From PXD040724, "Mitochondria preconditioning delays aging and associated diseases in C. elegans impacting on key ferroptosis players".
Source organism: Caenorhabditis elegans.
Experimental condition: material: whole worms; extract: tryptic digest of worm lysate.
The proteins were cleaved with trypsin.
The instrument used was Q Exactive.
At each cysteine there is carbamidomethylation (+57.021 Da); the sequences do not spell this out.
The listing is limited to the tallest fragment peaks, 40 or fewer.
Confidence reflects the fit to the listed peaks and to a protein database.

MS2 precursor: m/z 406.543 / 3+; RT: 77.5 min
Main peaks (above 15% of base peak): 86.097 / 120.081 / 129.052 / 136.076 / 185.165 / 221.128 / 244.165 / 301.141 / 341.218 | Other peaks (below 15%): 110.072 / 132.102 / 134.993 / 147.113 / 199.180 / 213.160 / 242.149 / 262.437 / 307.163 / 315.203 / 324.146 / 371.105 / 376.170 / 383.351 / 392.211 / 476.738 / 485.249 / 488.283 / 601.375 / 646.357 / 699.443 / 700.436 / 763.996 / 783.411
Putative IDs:
1. TFWHSIMAPK (very strong, 99%)
Calculated mass: 1216.6063 Da
Explained intensity: 49%
Cleavages seen: 6 of 9
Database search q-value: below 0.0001
Protein: Mitochondrial Ribosomal Protein, Large (mrpl-53, Q7YX52)
Protein's organism: Caenorhabditis elegans
Order not fixed by the main ion series: T1-F2, S5-M7
What each peak is: 86.097: imm. L/I; 110.072: imm. H; 120.081: imm. F; 147.113: y1; 221.128: a2; 244.165: y2; 315.203: y3; 324.146: int(WH); 392.211: y7^2+; 476.738: y8-NH3^2+; 485.249: y8^2+; 646.357: y6; 783.411: y7